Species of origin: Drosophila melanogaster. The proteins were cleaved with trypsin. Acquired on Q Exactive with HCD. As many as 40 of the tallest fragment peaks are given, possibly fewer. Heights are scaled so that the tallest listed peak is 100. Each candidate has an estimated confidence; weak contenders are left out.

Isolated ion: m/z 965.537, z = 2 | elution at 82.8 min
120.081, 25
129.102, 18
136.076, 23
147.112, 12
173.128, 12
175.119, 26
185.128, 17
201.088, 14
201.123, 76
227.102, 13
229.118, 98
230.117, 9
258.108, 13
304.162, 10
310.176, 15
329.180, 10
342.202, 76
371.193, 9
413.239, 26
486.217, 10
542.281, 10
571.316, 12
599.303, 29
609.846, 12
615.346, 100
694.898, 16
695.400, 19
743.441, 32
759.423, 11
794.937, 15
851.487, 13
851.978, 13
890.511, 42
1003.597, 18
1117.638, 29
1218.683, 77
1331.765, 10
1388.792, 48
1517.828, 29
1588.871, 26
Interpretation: DILAEGITNLFKPTIER (confidence 99%)
Modified residues: none; Formula: C87H144N22O27; Monoisotopic mass: 1929.0571 Da; Explained intensity: 87%; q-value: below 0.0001; Taxon: Drosophila melanogaster; Observed mass: 1929.059 Da; Order not shown by the fragments: D1-I2, P13-I15
Identified fragments:
  120.081 Imm-F
  175.119 y1
  185.128 internal LA
  201.088 internal AE
  201.123 a2
  229.118 b2
  258.108 internal AEG
  304.162 y2
  329.180 internal ITN
  342.202 b3
  371.193 internal LAEG
  413.239 b4
  542.281 b5
  599.303 b6
  609.846 y10++
  615.346 y5
  694.898 y12++
  695.400 y12++ M+1
  743.441 y6
  759.423 y13++
  794.937 y14++
  851.487 y15++
  890.511 y7
  1003.597 y8
  1117.638 y9
  1218.683 y10
  1331.765 y11
  1388.792 y12
  1517.828 y13
  1588.871 y14